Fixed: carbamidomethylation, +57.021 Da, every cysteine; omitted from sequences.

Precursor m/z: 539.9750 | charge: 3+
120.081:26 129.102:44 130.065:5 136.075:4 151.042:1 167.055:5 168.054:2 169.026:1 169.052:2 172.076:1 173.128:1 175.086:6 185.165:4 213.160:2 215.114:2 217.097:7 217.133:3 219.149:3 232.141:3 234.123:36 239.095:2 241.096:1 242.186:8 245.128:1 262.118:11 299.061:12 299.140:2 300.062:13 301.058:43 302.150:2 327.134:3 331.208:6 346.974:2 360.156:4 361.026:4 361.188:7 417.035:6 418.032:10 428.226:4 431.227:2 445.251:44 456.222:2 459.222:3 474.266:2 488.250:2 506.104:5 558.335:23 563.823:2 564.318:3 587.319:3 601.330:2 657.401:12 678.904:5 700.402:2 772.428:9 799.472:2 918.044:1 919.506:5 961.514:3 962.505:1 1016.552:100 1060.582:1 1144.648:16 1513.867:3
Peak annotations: none
Potential peptides: no confident match
Measured neutral mass: 1616.903 Da

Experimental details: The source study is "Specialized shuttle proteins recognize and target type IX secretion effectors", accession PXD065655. Organism: Flavobacterium johnsoniae. Digestion: trypsin. Analysis was carried out on Q Exactive Plus. Fragments with a clear isotope pattern were recalculated as singly charged ions.